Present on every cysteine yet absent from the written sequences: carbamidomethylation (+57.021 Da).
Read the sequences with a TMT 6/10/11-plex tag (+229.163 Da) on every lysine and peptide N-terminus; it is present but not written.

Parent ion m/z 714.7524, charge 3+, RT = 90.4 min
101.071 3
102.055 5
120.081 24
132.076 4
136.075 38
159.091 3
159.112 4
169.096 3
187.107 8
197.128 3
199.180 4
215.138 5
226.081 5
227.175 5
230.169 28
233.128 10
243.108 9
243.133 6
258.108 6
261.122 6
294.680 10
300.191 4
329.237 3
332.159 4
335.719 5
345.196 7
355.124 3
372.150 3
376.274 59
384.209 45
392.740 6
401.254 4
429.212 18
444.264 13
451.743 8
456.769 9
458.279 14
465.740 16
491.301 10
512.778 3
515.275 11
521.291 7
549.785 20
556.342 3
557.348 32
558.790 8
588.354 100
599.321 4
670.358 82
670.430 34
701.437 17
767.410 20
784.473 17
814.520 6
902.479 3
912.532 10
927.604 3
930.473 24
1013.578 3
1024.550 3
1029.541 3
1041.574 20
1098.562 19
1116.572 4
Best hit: DLPDPYVSVLLLPDK, 0.99
Molecular formula: C95[13C]8H166N18[15N]2O28
Monoisotopic mass: 2141.2390 Da
Error: -1.7 ppm
Cleavages seen: 13 of 14
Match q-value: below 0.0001
Protein: Extended synaptotagmin-1 (Esyt1, Q3U7R1)
Protein positions: 992-1006
Order taken from the database: P3-D4
Fragment assignments:
- immonium Y, 136.075
- internal-VS-28, 159.112
- internal-VS-18, 169.096
- internal-VS, 187.107
- internal-LL-28, 199.180
- internal-LL, 227.175
- whole tag, 230.169
- internal-PY-28, 233.128
- internal-PY, 261.122
- y3^2, 294.680
- internal-SVL, 300.191
- b1, 345.196
- y1, 376.274
- b2, 458.279
- y2, 491.301
- y3, 588.354
- b4, 670.358
- y4, 701.437
- b5, 767.410
- y5, 814.520
- a6, 902.479
- y6, 927.604
- b6, 930.473
- b7, 1029.541
- b8-18, 1098.562
- b8, 1116.572

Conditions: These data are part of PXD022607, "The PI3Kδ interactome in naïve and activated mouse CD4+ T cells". Sample organism: Mus musculus. Sample conditions: material: CD4+ T cell blasts; extract: streptavidin affinity purification; mixed: p110δ-AviTag vs control pull-down, unstimulated vs TCR-stimulated. Enzymatic digestion was performed using trypsin. Run on Q Exactive Plus, fragmented with HCD.